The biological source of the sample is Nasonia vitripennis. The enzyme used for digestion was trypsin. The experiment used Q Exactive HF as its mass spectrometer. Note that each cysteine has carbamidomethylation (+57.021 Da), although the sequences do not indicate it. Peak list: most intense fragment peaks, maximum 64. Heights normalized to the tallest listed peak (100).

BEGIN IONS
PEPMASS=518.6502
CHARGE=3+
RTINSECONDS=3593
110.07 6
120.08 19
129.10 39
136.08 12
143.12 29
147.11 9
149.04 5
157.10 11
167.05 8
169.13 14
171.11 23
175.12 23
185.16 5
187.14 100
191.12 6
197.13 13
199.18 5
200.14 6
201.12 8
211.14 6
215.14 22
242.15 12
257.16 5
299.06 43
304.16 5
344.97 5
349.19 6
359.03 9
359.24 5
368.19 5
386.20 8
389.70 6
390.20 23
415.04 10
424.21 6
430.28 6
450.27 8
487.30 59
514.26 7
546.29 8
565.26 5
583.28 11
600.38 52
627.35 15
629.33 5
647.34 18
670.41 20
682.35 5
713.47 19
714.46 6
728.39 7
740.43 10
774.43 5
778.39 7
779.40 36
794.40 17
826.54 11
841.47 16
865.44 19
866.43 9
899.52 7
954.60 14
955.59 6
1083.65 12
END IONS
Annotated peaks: int(IG-CO) = 143.12 | int(IG) = 171.11 | y1 = 175.12 | a2 = 187.14 | b2-H2O = 197.13 | b2 = 215.14 | int(QL) = 242.15 | int(AGK) = 257.16 | y3 = 359.24 | int(KEQ-H2O) = 368.19 | int(KEQ) = 386.20 | y4 = 430.28 | y5 = 487.30 | y6 = 600.38 | y13(2+) = 670.41 | y7 = 713.47 | b7 = 728.39 | y8 = 826.54 | b8 = 841.47 | y9 = 954.60 | y10 = 1083.65
Assignment: TIAGKEQLIIGAIAR, confident, 99%
PTMs: none
Formula: C69H124N20O20
Calculated mass: 1552.9301 Da
Bonds covered: 10 of 14
Protein's organism: Nasonia vitripennis
Neutral mass: 1552.929 Da
Stretches of unproven order: T1-I2, A3-K5, I13-A14